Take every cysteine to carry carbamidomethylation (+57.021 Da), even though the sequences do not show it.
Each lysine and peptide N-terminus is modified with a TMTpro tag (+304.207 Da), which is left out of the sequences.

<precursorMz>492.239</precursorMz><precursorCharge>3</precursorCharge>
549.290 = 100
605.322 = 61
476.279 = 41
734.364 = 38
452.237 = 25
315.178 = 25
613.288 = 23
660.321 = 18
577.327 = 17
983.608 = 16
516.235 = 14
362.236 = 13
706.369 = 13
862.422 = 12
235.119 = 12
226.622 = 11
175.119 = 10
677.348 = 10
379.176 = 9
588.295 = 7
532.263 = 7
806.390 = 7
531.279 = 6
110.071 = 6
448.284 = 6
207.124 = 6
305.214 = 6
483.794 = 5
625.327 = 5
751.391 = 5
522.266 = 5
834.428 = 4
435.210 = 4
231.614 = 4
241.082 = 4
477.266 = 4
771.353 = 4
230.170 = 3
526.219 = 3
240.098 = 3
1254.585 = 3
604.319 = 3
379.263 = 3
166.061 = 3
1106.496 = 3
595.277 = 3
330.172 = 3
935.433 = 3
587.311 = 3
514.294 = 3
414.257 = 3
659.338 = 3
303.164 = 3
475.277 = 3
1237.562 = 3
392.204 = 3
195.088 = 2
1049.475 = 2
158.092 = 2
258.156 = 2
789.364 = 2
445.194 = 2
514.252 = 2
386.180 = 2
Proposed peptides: {"GNEEQPHGM(+15.99)R": 0.99}
Matched intensity: 76%
Bonds covered: 8 of 9
Protein: Low-density lipoprotein receptor (Ldlr, P35951)
Protein positions: 781-790
Species: Mus musculus
Order not fixed by the main ion series: G8-M9
Ions assigned: 549.29 (y5-CH4SO) | 605.32 (b3) | 476.28 (b2) | 734.36 (b4) | 452.24 (y4-CH4SO) | 315.18 (y3-CH4SO) | 613.29 (y5) | 577.33 (a3) | 516.24 (y4) | 362.24 (b1) | 706.37 (a4) | 862.42 (b5) | 235.12 (int(PH)) | 175.12 (y1) | 677.35 (y6-CH4SO) | 379.18 (y3) | 588.30 (b3-NH3) | 806.39 (y7-CH4SO) | 110.07 (imm(H)) | 448.28 (a2) | 207.12 (int(PH-CO)) | 305.21 (intact tag) | 834.43 (a5) | 935.43 (y8-CH4SO) | 587.31 (b3-H2O) | 195.09 (int(HG)) | 1049.48 (y9-CH4SO) | 158.09 (y1-NH3) | 258.16 (y2-CH4SO)

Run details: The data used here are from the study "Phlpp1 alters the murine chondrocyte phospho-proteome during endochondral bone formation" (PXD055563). The sample analysed here came from Mus musculus. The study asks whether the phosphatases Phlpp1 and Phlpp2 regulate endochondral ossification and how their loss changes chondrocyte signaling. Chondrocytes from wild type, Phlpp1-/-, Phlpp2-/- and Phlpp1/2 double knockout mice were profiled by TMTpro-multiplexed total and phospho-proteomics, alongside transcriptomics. Conditions of this sample: material: chondrocytes; extract: total protein (unenriched); fraction: 07. Digestion: trypsin. The data come from Orbitrap Fusion Lumos.